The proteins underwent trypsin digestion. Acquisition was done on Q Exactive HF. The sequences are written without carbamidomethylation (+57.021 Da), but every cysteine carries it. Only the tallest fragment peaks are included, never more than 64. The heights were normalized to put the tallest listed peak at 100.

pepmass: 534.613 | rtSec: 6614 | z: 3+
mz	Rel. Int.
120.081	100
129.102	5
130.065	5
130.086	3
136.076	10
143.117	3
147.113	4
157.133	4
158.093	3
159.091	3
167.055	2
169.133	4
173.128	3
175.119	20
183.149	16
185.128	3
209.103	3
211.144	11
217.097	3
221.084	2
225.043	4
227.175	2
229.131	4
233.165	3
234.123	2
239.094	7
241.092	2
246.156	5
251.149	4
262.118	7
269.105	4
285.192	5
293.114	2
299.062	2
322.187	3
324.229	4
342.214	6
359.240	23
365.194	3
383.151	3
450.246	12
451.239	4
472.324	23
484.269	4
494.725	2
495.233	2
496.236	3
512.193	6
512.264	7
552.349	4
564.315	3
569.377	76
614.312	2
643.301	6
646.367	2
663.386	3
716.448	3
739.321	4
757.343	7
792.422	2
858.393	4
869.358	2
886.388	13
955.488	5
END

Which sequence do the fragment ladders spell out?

The precursor appears at m/z 534.613 with charge 3+; its neutral mass is 1600.817 Da.

The y ladder begins at 19.018 (water plus a proton) and is read from the C-terminus:
y1 175.119: +156.101 = R
y2 246.156: +71.037 = A
y3 359.240: +113.084 = L/I
y4 472.324: +113.084 = L/I
y5 569.377: +97.053 = P
y6 716.448: +147.071 = F
Remaining mass between the last y ion and MH+: 885.38 = an unresolved gap

Reading the b ions from the N-terminus, with a proton (1.007) as the start:
b2 262.118: +261.111 = possibly F + N
b4 512.264: +250.146 = possibly H + L/I
b5 643.301: +131.037 = M
b6 757.343: +114.042 = N
b7 886.388: +129.045 = E

Reading, N- to C-terminus: {261.111}{250.146}MNEFPLLAR (unresolved stretches are given as masses). I and L are not distinguished.

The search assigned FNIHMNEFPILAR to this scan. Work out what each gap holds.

The gap of 261.111 is FN, calculated 261.111.
The gap of 250.146 is IH, calculated 250.143.
Total: 1600.818 Da calculated, 1600.817 Da from the precursor.

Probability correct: 0.99
Annotated peaks:
120.081 → imm F
569.377 → y5
472.324 → y4
359.240 → y3
175.119 → y1
183.149 → int PI-CO
886.388 → b7
211.144 → int PI
757.343 → b6
512.264 → b4
262.118 → b2
342.214 → y3-NH3
643.301 → b5
512.193 → int HMNE
285.192 → y5(2+)
246.156 → y2
324.229 → int PIL
229.131 → y2-NH3
484.269 → a4
858.393 → a7
157.133 → int LA-CO
552.349 → y5-NH3
251.149 → int IH
269.105 → int HM
716.448 → y6
158.093 → y1-NH3
365.194 → int NIH
185.128 → int LA
383.151 → int HMN
496.236 → int NIHM
869.358 → b7-NH3
614.312 → y10(2+)
227.175 → int IL
495.233 → b4-NH3
234.123 → a2